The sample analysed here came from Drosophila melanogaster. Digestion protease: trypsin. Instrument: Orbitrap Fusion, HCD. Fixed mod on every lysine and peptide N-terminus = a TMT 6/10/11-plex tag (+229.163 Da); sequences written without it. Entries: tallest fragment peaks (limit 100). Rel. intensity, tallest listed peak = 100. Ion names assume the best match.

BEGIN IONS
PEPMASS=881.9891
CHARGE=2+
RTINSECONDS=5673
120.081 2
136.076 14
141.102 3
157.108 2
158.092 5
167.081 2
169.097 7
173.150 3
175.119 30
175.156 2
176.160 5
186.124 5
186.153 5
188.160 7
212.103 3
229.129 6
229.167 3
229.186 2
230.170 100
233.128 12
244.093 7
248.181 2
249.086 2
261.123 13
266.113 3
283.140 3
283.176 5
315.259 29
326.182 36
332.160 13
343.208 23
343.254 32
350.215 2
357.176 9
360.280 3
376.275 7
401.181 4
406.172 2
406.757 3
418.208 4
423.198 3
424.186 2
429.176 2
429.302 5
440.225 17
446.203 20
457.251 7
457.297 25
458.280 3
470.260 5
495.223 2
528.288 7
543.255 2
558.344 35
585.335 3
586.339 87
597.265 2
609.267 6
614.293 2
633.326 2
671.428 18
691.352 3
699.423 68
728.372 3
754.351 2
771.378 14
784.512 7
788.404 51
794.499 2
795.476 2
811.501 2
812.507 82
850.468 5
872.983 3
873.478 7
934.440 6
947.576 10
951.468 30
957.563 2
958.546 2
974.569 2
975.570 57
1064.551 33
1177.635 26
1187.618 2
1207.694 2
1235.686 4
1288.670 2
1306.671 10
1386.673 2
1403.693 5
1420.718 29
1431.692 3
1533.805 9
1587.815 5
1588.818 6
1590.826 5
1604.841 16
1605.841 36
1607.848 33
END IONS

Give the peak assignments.
y1 = 175.119 | y3 = 343.208 | y4 = 457.251 | y5 = 528.288 | y6 = 691.352 | y7 = 788.404 | y8 = 951.468 | y9 = 1064.551 | y10 = 1177.635 | y11 = 1306.671 | y12 = 1420.718 | b1 = 343.254 | b2 = 457.297 | b3 = 586.339 | b4 = 699.423 | b5 = 812.507 | b6 = 975.570 | b8 = 1235.686 | y1-H2O = 157.108 | y1-NH3 = 158.092 | y2-NH3 = 229.129 | y3-NH3 = 326.182 | y4-NH3 = 440.225 | y7-NH3 = 771.378 | y8-NH3 = 934.440 | y11-H2O = 1288.670 | y12-NH3 = 1403.693 | b5-H2O = 794.499 | b5-NH3 = 795.476 | b6-H2O = 957.563 | b6-NH3 = 958.546 | a1 = 315.259 | a2 = 429.302 | a3 = 558.344 | a4 = 671.428 | a5 = 784.512 | a6 = 947.576 | a8 = 1207.694 | precursor-H2O++ = 872.983 | precursor-NH3++ = 873.478 | internal-PA-CO = 141.102 | internal-PA = 169.097 | internal-NP = 212.103 | internal-YP-CO = 233.128 | internal-NE = 244.093 | internal-YP = 261.123 | internal-ANP = 283.140 | internal-PYA = 332.160 | internal-NEI = 357.176 | internal-YPY = 424.186 | internal-PYAN = 446.203 | internal-NEIL = 470.260 | internal-YPYA = 495.223 | internal-PYANP = 543.255 | internal-PYANPA = 614.293 | imm(Y) = 136.076 | cleaved tag = 230.170

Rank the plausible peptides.
LNEILYPYANPAR (confidence 99%)

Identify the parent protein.
1-phosphatidylinositol 4,5-bisphosphate phosphodiesterase classes I and II (Plc21C, P25455), residues 260 to 272.

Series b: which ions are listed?
b1, b2, b3, b4, b5, b6 and b8.

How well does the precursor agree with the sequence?
theoretical_mz=881.9881; error=+1.1 ppm.